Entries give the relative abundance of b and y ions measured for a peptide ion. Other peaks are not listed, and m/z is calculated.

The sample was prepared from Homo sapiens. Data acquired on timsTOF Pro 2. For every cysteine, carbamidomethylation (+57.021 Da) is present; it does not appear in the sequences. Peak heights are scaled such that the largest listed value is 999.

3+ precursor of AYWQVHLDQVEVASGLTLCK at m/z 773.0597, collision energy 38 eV
#1 307.143[213] y2
#2 420.228[790] y3
#3 421.187[338] b3
#4 507.246[800] b8²⁺
#5 521.275[386] y4
#6 539.284[518] y10²⁺
#7 549.246[231] b4
#8 571.275[529] b9²⁺
#9 620.809[356] b10²⁺
#10 634.359[397] y5
#11 648.314[364] b5
#12 685.330[261] b11²⁺
#13 691.381[356] y6
#14 778.413[283] y7
#15 785.373[371] b6
#16 835.433[459] y15²⁺
#17 849.450[999] y8
#18 884.967[496] y16²⁺
#19 898.457[231] b7
#20 948.518[658] y9
#21 949.476[364] b17²⁺
#22 1013.484[294] b8
#23 1042.036[327] y18²⁺
#24 1077.561[430] y10
#25 1123.567[253] y19²⁺
#26 1141.542[723] b9
#27 1176.629[220] y11
#28 1369.654[386] b11

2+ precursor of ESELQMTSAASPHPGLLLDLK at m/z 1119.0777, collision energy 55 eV
#1 459.209[999] b4
#2 488.308[701] y4
#3 587.267[531] b5
#4 977.424[967] b9
#5 1102.662[330] y10
#6 1369.605[659] b13
#7 1418.800[574] y14

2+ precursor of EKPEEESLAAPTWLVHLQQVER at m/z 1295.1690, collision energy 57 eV
#1 304.162[577] y2
#2 613.283[999] b5
#3 659.347[557] y5
#4 742.325[490] b6
#5 772.431[784] y6
#6 909.490[463] y7
#7 942.441[637] b8
#8 1008.559[449] y8
#9 1013.479[422] b9
#10 1084.516[523] b10
#11 1505.822[490] y12
#12 1576.859[268] y13

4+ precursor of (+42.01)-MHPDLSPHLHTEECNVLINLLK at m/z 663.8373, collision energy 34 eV
#1 311.117[170] b2
#2 479.216[233] b8²⁺
#3 487.324[210] y4
#4 523.197[187] b4
#5 600.408[999] y5
#6 604.287[284] b10²⁺
#7 636.281[290] b5
#8 713.492[440] y6
#9 723.313[199] b6
#10 783.854[312] b13²⁺
#11 812.560[210] y7
#12 863.869[394] b14²⁺
#13 920.891[287] b15²⁺
#14 957.425[264] b8
#15 970.425[255] b16²⁺
#16 1070.509[207] b9
#17 1086.634[173] y9

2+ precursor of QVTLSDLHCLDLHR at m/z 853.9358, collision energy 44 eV
#1 329.182[999] b3
#2 425.262[948] y3
#3 442.266[443] b4
#4 529.298[965] b5
#5 540.289[397] y4
#6 644.325[778] b6
#7 653.373[829] y5
#8 757.409[312] b7
#9 813.404[136] y6
#10 894.468[545] b8
#11 950.463[380] y7
#12 1054.499[454] b9
#13 1063.547[125] y8
#14 1167.583[329] b10
#15 1178.573[363] y9
#16 1265.606[607] y10
#17 1282.610[233] b11
#18 1378.690[363] y11
#19 1479.737[108] y12

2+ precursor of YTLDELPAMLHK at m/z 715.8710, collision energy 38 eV
#1 265.118[456] b2
#2 493.229[745] b4
#3 528.296[543] y4
#4 622.272[595] b5
#5 696.386[999] y6
#6 735.356[543] b6
#7 809.470[612] y7
#8 903.446[531] b8
#9 938.513[491] y8
#10 1053.540[266] y9
#11 1166.624[254] y10
#12 1267.672[231] y11

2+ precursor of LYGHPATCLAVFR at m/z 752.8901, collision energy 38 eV
#1 322.187[237] y2
#2 334.176[525] b3
#3 471.235[699] b4
#4 492.293[495] y4
#5 568.288[390] b5
#6 605.377[457] y5
#7 765.408[271] y6
#8 866.455[605] y7
#9 900.403[38] b8
#10 937.492[199] y8
#11 1034.545[999] y9
#12 1171.604[262] y10

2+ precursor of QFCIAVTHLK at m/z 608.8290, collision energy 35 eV
#1 276.134[201] b2
#2 397.256[810] y3
#3 436.165[366] b3
#4 498.303[360] y4
#5 597.372[311] y5
#6 668.409[999] y6
#7 781.493[274] y7
#8 941.524[901] y8
#9 1088.592[707] y9

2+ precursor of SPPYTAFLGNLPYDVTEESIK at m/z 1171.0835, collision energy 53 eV
#1 260.197[594] y2
#2 282.145[464] b3
#3 347.229[617] y3
#4 445.208[564] b4
#5 476.271[576] y4
#6 546.256[376] b5
#7 617.293[999] b6
#8 706.362[482] y6
#9 764.361[523] b7
#10 805.430[746] y7
#11 877.445[658] b8
#12 920.457[429] y8
#13 934.467[400] b9
#14 1048.510[359] b10
#15 1083.521[53] y9
#16 1161.594[470] b11
#17 1180.573[811] y10
#18 1293.657[323] y11
#19 1407.700[588] y12
#20 1464.722[776] y13
#21 1536.737[59] b14
#22 1577.806[611] y14

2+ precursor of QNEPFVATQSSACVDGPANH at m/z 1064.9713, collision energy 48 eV
#1 341.157[505] y3
#2 372.151[655] b3
#3 438.210[655] y4
#4 495.231[999] y5
#5 610.258[666] y6
#6 616.273[483] b5
#7 709.326[621] y7
#8 715.341[594] b6
#9 786.378[633] b7
#10 869.357[577] y8
#11 887.426[305] b8
#12 940.394[405] y9
#13 1027.426[616] y10
#14 1102.516[588] b10
#15 1114.458[239] y11
#16 1242.517[339] y12
#17 1343.564[427] y13
#18 1414.602[511] y14
#19 1513.670[472] y15

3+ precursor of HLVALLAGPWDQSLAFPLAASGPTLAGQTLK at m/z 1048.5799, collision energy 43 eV
#1 350.219[648] b3
#2 421.256[368] b4
#3 464.777[882] y9²⁺
#4 534.340[415] b5
#5 536.803[555] y11²⁺
#6 546.325[707] y5
#7 587.324[987] b11²⁺
#8 617.362[502] y6
#9 647.424[730] b6
#10 694.870[736] b13²⁺
#11 712.909[567] y15²⁺
#12 718.461[421] b7
#13 751.412[304] b14²⁺
#14 775.482[538] b8
#15 786.443[999] y16²⁺
#16 786.930[742] b15²⁺
#17 860.464[561] b16²⁺
#18 928.546[567] y9
#19 985.568[596] y10
#20 1001.051[987] b19²⁺
#21 1058.615[152] b10
#22 1072.600[228] y11
#23 1143.637[666] y12
#24 1173.641[561] b11
#25 1185.129[549] y23²⁺
#26 1214.674[386] y13
#27 1327.758[210] y14
#28 1362.242[350] y27²⁺
#29 1388.732[234] b13
#30 1424.811[164] y15
#31 1642.916[193] y17

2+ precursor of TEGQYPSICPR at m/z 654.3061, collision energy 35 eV
#1 416.178[286] b4
#2 432.202[399] y3
#3 579.241[304] b5
#4 632.318[392] y5
#5 676.294[265] b6
#6 729.371[999] y6
#7 892.435[794] y7
#8 1077.515[138] y9

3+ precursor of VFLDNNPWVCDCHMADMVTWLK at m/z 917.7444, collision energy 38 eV
#1 247.144[624] b2
#2 360.228[185] b3
#3 475.255[423] b4
#4 696.317[614] y11²⁺
#5 703.341[402] b6
#6 753.831[472] y12²⁺
#7 777.433[538] y6
#8 833.846[999] y13²⁺
#9 883.380[592] y14²⁺
#10 963.497[500] y8
#11 976.420[326] y15²⁺
#12 986.473[532] b8
#13 1024.946[928] y16²⁺
#14 1081.968[570] y17²⁺
#15 1094.537[386] y9
#16 1138.989[939] y18²⁺
#17 1196.503[478] y19²⁺
#18 1246.518[315] b20²⁺
#19 1253.045[299] y20²⁺
#20 1326.579[879] y21²⁺